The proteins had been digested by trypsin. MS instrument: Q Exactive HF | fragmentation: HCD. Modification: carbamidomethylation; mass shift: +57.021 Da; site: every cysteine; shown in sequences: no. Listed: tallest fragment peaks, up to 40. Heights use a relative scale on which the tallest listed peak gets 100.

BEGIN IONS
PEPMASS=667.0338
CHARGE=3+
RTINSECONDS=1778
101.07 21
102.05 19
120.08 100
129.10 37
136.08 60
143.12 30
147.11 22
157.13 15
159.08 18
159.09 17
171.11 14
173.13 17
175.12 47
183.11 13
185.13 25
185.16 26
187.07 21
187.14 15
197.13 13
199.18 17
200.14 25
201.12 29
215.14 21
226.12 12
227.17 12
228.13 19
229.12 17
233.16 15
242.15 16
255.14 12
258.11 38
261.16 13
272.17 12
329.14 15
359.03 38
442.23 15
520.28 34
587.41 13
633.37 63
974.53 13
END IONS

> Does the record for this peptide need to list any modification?
Negative.

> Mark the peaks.
102.05 [immonium E], 120.08 [immonium F], 159.08 [a2], 175.12 [y1], 187.07 [b2], 255.14 [y2-NH3], 258.11 [b3], 272.17 [y2], 329.14 [b4], 442.23 [b5], 520.28 [y4], 633.37 [y5], 974.53 [y8]

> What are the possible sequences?
* ADAALLDELINNILFTPR - 0.99

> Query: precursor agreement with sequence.
+0.5 ppm, based on a calculated m/z of 667.0335.